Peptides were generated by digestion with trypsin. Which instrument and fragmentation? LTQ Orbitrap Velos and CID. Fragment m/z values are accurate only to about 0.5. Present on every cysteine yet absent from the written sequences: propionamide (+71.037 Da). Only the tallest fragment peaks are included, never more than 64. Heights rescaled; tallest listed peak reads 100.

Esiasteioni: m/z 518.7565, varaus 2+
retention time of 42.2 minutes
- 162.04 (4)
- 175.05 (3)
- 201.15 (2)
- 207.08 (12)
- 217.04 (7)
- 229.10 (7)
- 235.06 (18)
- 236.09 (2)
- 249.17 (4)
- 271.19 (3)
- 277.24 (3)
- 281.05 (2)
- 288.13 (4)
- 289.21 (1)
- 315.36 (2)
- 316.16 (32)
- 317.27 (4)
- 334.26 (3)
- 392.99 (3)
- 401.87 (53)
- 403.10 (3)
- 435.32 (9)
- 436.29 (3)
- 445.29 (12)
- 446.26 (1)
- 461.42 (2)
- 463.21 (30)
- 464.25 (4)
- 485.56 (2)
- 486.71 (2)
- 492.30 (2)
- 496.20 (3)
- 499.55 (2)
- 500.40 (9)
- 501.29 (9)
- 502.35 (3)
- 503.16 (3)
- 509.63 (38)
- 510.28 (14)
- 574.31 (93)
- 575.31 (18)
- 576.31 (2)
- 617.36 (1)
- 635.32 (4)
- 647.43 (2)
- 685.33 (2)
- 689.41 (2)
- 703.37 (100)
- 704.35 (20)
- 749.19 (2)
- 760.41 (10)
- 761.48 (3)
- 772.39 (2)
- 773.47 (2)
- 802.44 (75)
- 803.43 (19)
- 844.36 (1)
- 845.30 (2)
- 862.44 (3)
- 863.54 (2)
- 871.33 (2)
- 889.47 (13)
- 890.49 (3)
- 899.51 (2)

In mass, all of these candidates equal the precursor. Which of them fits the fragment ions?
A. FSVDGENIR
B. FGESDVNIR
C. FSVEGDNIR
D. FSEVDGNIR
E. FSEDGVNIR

C (FSVEGDNIR). Matching b and y ions: 12 for A, 11 for B, 14 for C, 12 for D and 11 for E.

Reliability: 0.99
What each peak is: 175.05 is y1; 207.08 is a2; 217.04 is b2-H2O; 235.06 is b2; 271.19 is y2-NH3; 288.13 is y2; 316.16 is b3-H2O; 334.26 is b3; 401.87 is y7++; 435.32 is a4; 445.29 is y8++ or b4-H2O; 463.21 is b4; 464.25 is b4 isotope; 509.63 is precursor-H2O++; 574.31 is y5; 575.31 is y5 isotope; 635.32 is b6; 685.33 is y6-H2O; 703.37 is y6; 704.35 is y6 isotope; 749.19 is b7; 802.44 is y7; 803.43 is y7 isotope; 844.36 is b8-H2O; 845.30 is b8-NH3; 862.44 is b8; 863.54 is b8 isotope; 889.47 is y8; 890.49 is y8 isotope